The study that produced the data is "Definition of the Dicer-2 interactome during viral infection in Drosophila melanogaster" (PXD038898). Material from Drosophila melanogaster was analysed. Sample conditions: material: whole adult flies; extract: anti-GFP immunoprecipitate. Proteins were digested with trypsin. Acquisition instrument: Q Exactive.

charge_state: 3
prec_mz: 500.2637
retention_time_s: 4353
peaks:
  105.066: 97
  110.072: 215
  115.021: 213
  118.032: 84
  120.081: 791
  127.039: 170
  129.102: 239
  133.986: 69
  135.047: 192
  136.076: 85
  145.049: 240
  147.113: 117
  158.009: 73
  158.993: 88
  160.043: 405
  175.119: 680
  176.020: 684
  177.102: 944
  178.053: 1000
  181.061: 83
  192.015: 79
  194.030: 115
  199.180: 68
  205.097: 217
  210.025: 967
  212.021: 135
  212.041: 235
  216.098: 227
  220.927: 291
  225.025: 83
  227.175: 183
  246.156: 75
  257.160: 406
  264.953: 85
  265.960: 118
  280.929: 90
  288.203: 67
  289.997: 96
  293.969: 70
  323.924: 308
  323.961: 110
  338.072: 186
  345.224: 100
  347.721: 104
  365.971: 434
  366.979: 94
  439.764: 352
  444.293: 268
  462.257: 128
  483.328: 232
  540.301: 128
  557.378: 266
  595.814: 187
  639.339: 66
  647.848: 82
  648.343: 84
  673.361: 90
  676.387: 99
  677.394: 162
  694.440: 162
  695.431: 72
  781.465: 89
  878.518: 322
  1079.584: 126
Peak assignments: y1 (175.119); y2 (246.156); y3 (345.224); y4 (444.293); y5 (557.378); y6 (694.440); y6++ (347.721); y7 (781.465); y8 (878.518); y8++ (439.764); y10++ (540.301); y12++ (647.848); b2 (205.097); y11-NH3++ (595.814); a2 (177.102); imm. H (110.072); imm. F (120.081); y12++ M+1 (648.343)
Best candidate: GFSQSNPSHLVVAR
Certainty: near certain, 99%
Modified residues: none
Elemental formula: C65H103N21O20
Theoretical neutral mass: 1497.7688 Da
Error: +0.3 ppm
Explained intensity: 35%
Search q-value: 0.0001
Protein match: MIP05919p (Dmel\CG4884, Q9VAX9)
Residues: 134-147
Species: Drosophila melanogaster
Precursor neutral mass: 1497.769 Da